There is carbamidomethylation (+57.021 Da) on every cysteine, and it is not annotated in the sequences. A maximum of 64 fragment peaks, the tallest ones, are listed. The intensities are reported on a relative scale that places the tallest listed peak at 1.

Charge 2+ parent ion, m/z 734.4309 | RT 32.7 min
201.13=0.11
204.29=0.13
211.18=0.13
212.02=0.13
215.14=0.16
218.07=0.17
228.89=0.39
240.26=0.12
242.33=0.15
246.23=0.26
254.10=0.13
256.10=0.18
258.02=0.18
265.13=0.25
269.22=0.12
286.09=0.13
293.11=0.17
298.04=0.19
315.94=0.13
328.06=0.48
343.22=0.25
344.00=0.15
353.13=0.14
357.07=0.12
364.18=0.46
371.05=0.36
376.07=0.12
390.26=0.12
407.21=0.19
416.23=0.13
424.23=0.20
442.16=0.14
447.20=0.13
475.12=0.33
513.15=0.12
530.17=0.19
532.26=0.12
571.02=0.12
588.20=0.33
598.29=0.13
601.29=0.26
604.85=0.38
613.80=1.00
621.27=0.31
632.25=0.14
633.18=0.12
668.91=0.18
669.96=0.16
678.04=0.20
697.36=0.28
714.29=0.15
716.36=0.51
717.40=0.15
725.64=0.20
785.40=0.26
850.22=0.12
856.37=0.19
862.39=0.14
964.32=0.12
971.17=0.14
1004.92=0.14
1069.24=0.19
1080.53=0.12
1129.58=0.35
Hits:
1. IKPGTDAALANGLVK (firm)
Molecular formula: C65H114N18O20; Theoretical neutral mass: 1466.8457 Da; Intensity explained: 27%; Bond coverage: 10 of 14; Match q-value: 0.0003; Protein match: Assimilatory nitrate reductase catalytic subunit (nasC, P42434); Protein positions: 233-247; Taxon: Bacillus subtilis; Measured neutral mass: 1466.847 Da
Ions assigned: y(2) at 246.23; y(4) at 416.23; y(5)-NH3 at 513.15; y(5) at 530.17; y(6) at 601.29; y(13)^2 at 613.80; y(14)^2 at 678.04; y(7)-NH3 at 697.36; y(7) at 714.29; p-H2O^2 at 725.64; y(8) at 785.40; y(9) at 856.37; y(12) at 1129.58

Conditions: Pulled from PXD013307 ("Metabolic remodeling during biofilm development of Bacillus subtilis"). The sample derives from Bacillus subtilis subsp. subtilis NCIB 3610 = ATCC 6051 = DSM 10. The sample: strain: NCIB 3610; material: pellicle biofilm cells; time: 28 h. Cleavage enzyme: trypsin. The data were collected using HCD fragmentation. Fragment masses are of low resolution, good to about 0.5 m/z.